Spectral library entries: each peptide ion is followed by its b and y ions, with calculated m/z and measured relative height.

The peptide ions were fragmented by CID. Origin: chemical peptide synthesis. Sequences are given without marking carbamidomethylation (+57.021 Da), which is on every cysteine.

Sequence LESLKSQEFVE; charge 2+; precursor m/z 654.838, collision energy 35
243.134;0.09 <b2>
247.129;0.15 <y2>
329.692;0.05 <b6^2>
330.166;0.06 <b3>
394.197;0.06 <y3>
443.250;0.08 <b4>
458.243;0.06 <b8^2>
490.258;0.01 <y8^2>
523.240;0.20 <y4>
531.777;0.35 <b9^2>
533.774;0.05 <y9^2>
571.345;0.21 <b5>
581.311;1.00 <b10^2>
598.296;0.04 <y10^2>
738.330;0.09 <y6>
786.436;0.10 <b7>
866.425;0.12 <y7>
915.478;0.21 <b8>
979.509;0.04 <y8>
1062.547;0.52 <b9>
1066.542;0.30 <y9>
1161.615;0.17 <b10>

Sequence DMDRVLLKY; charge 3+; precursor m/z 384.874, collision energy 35
182.081;0.04 <y1>
212.134;0.01 <y3^2>
247.075;0.07 <b2>
259.605;0.02 <b4^2>
268.676;0.05 <y4^2>
309.139;0.03 <b5^2>
310.176;0.05 <y2>
362.102;0.03 <b3>
365.681;0.08 <b6^2>
396.261;0.02 <y6^2>
422.223;0.04 <b7^2>
423.260;0.18 <y3>
453.774;1.00 <y7^2>
486.271;0.02 <b8^2>
518.203;0.02 <b4>
519.294;0.04 <y8^2>
536.344;0.07 <y4>
617.271;0.04 <b5>

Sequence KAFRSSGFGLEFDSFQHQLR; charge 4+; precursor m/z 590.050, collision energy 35
277.164;0.02 <y4^2>
288.203;0.02 <y2>
414.727;0.04 <y6^2>
416.262;0.07 <y3>
436.211;0.02 <y10^3>
441.235;0.03 <b8^2>
458.243;0.43 <y7^2>
469.746;0.02 <b9^2>
473.905;0.01 <y11^3>
503.309;0.02 <b4>
515.757;0.04 <y8^2>
526.288;0.07 <b10^2>
541.935;0.01 <y13^3>
553.320;0.17 <y4>
559.607;0.01 <b15^3>
647.980;0.02 <b17^3>
653.812;0.18 <y10^2>
664.343;0.02 <b12^2>
677.373;0.01 <b6>
681.379;0.08 <y5>
690.666;0.03 <b18^3>
710.354;0.05 <y11^2>
720.020;0.20 <y18^3>
721.857;0.21 <b13^2>
728.360;0.02 <b19^3>
734.394;0.02 <b7>
738.865;0.11 <y12^2>
743.699;1.00 <y19^3>
765.373;0.07 <b14^2>
812.399;0.04 <y13^2>
828.448;0.02 <y6>
840.910;0.01 <y14^2>
881.463;0.01 <b8>
902.936;0.03 <b16^2>
915.480;0.02 <y7>
1035.495;0.01 <b18^2>

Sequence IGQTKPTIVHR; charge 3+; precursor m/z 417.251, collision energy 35
171.113;0.05 <b2>
175.119;0.02 <y1>
206.127;0.03 <y3^2>
262.669;0.01 <y4^2>
299.171;0.03 <b3>
312.178;0.07 <y2>
313.187;0.01 <b6^2>
361.719;0.06 <y6^2>
400.219;0.02 <b4>
411.246;0.19 <y3>
425.767;0.02 <y7^2>
476.290;0.17 <y8^2>
524.330;0.03 <y4>
538.317;0.02 <b10^2>
540.320;0.26 <y9^2>
568.830;1.00 <y10^2>
722.431;0.04 <y6>
726.414;0.02 <b7>
839.499;0.02 <b8>

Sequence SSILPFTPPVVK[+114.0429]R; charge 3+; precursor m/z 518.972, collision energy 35
175.119;0.03 <y1>
288.155;0.15 <b3>
356.727;0.01 <y5^2>
401.239;0.21 <b4>
405.253;0.73 <y6^2>
455.777;0.05 <y7^2>
498.292;0.05 <b5>
577.838;1.00 <y9^2>
615.394;0.01 <y4>
634.380;0.39 <y10^2>
645.361;0.01 <b6>
690.898;0.23 <b12^2>
712.446;0.07 <y5>
734.438;0.02 <y12^2>
746.408;0.07 <b7>
809.499;0.06 <y6>
910.547;0.01 <y7>

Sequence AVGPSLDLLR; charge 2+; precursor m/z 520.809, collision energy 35
171.113;0.05 <b2>
175.119;0.04 <y1>
228.134;0.03 <b3>
288.203;0.03 <y2>
358.719;0.01 <y6^2>
401.287;0.09 <y3>
407.245;0.21 <y7^2>
435.756;1.00 <y8^2>
485.290;0.07 <y9^2>
516.314;0.02 <y4>
629.398;0.02 <y5>
640.330;0.02 <b7>
716.430;0.03 <y6>
753.414;0.01 <b8>
813.483;0.09 <y7>
866.498;0.04 <b9>
870.504;0.39 <y8>

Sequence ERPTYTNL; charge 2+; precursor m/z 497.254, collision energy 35
242.629;0.03 <b4^2>
246.145;0.38 <y2>
286.151;0.52 <b2>
324.161;0.03 <b5^2>
347.193;0.34 <y3>
374.685;0.08 <b6^2>
383.204;0.01 <b3>
431.706;1.00 <b7^2>
432.732;0.16 <y7^2>
484.251;0.17 <b4>
510.256;0.06 <y4>
647.315;0.55 <b5>
708.356;0.94 <y6>
748.362;0.68 <b6>
862.405;0.55 <b7>
864.457;0.22 <y7>

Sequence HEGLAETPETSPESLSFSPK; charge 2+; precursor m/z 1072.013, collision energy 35
324.130;0.01 <b3>
331.198;0.02 <y3>
437.214;0.07 <b4>
478.266;0.02 <y4>
508.251;0.09 <b5>
565.298;0.07 <y5>
637.294;0.19 <b6>
678.382;0.02 <y6>
703.346;0.02 <y13^2>
738.342;0.31 <b7>
765.414;0.07 <y7>
835.394;0.01 <b8>
964.437;0.08 <b9>
991.509;0.21 <y9>
1003.484;0.03 <y19^2>
1078.542;0.03 <y10>
1152.517;0.09 <b11>
1179.589;0.12 <y11>
1308.632;0.03 <y12>
1378.612;0.05 <b13>
1405.685;1.00 <y13>
1465.644;0.02 <b14>
1506.732;0.34 <y14>
1578.728;0.06 <b15>
1635.775;0.14 <y15>
1665.760;0.02 <b16>
1706.812;0.12 <y16>
1812.829;0.04 <b17>
1819.896;0.02 <y17>
1876.917;0.14 <y18>
1899.861;0.07 <b18>